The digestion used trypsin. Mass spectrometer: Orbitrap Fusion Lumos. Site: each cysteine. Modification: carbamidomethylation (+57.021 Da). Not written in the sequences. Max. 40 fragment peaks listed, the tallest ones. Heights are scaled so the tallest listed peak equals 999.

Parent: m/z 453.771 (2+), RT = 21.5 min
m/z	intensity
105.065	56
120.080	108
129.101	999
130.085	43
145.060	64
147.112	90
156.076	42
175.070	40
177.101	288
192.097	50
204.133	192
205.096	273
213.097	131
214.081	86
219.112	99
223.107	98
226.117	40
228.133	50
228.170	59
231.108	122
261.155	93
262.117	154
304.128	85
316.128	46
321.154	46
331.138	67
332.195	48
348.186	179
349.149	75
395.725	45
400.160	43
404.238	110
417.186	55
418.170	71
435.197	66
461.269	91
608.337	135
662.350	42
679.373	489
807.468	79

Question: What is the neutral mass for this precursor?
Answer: Neutral mass = 2 × (m/z − 1.00728) = 905.527 Da.

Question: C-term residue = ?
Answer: Lysine, symbol K.

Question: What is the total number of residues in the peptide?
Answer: It contains 8 residues.

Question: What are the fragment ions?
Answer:
147.112  y1
261.155  y2
348.186  y3
461.269  y4
608.337  y5
679.373  y6
807.468  y7
404.238  y7^2
228.170  b2
129.101  y1-H2O
130.085  y1-NH3
662.350  y6-NH3
395.725  y7-NH3^2
332.195  AFL internal
120.080  imm. F

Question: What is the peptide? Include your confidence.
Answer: VKAFLSNK
ID confidence: 0.99
Next best: none